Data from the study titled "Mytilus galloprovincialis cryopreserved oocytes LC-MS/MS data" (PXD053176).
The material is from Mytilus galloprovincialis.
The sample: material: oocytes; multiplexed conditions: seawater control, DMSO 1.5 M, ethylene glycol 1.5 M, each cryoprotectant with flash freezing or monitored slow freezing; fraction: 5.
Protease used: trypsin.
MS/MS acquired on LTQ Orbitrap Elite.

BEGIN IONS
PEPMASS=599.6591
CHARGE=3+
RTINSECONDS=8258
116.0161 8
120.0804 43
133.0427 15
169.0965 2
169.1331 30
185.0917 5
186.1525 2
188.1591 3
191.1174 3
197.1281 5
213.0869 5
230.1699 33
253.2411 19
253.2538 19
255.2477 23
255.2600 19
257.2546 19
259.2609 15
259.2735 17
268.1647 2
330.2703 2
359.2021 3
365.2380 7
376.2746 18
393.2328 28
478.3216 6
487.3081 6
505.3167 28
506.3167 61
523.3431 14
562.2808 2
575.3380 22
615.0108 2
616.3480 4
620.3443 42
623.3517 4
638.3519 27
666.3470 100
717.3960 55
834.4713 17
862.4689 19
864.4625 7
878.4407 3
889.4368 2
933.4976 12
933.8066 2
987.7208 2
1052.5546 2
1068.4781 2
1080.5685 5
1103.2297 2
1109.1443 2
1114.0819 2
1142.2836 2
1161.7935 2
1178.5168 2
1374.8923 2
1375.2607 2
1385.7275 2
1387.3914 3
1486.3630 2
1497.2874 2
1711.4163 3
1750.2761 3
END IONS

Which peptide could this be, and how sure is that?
{"(tmt)-YLC(cam)PVAFPDEK(tmt)": "99%"}

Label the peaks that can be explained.
  120.0804 immonium F
  133.0427 immonium C(cam)
  169.1331 internal-PV-CO
  185.0917 internal-PD-CO
  197.1281 internal-PV
  213.0869 internal-PD
  230.1699 intact tag
  268.1647 internal-PVA
  359.2021 y4++
  365.2380 a1
  376.2746 y1
  393.2328 b1
  478.3216 a2
  487.3081 y2-H2O
  505.3167 y2
  506.3167 b2
  620.3443 y3
  638.3519 a3
  666.3470 b3
  717.3960 y4
  834.4713 a5
  862.4689 b5
  864.4625 y5
  933.4976 b6
  1080.5685 b7